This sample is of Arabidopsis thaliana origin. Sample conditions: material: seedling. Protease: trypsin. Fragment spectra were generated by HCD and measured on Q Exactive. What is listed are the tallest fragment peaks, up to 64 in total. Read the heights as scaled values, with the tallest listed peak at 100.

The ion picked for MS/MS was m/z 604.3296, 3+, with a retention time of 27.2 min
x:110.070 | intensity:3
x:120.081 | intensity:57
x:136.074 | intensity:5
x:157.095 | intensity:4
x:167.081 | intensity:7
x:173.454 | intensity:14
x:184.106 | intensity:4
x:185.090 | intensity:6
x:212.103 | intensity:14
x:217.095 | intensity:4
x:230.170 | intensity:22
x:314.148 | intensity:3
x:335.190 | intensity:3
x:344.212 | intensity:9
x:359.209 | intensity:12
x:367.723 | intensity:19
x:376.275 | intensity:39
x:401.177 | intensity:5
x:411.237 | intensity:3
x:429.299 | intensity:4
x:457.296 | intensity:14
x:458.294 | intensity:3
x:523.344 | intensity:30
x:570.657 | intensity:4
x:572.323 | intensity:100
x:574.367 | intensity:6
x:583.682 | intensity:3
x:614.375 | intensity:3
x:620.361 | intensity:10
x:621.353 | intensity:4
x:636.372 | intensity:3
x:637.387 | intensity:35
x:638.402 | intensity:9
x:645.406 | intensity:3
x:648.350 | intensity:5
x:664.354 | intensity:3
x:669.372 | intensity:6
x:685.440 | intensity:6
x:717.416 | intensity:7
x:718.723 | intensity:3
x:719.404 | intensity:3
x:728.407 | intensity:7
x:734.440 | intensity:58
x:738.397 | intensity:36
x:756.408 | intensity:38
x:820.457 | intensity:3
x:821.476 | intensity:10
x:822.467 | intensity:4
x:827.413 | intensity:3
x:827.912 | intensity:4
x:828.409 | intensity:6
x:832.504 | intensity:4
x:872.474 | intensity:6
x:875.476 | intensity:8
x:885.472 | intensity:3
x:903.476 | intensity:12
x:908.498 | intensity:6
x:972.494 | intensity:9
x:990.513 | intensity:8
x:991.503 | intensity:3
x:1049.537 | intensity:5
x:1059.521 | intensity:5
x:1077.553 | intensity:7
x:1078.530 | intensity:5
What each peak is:
- 120.08: F immonium
- 157.10: internal-PS-CO
- 167.08: internal-PS-H2O
- 184.11: internal-PN-CO
- 185.09: internal-PS
- 212.10: internal-PN
- 230.17: whole tag
- 344.21: b1
- 359.21: y4-NH3^2+
- 367.72: y4^2+
- 376.28: y1
- 411.24: y5^2+
- 429.30: a2
- 457.30: b2
- 523.34: y2
- 572.32: b3
- 620.36: y3-NH3
- 637.39: y3
- 669.37: b4
- 717.42: y4-NH3
- 734.44: y4
- 738.40: b5-H2O
- 756.41: b5
- 821.48: y5
- 875.48: a6
- 885.47: b6-H2O
- 903.48: b6
- 908.50: y6
- 972.49: b7-H2O
- 990.51: b7
- 1059.52: b8-H2O
Ranking:
* [TMT6plex]-NLDPSFSSPNFK[TMT6plex] | 99%
Formula: C77[13C]8H129N17[15N]2O24
Share of listed intensity explained: 80%
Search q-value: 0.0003
Protein: Trifunctional UDP-glucose 4,6-dehydratase/UDP-4-keto-6-deoxy-D-glucose 3,5-epimerase/UDP-4-keto-L-rhamnose-reductase RHM2 (RHM2, Q9LPG6)
Protein's organism: Arabidopsis thaliana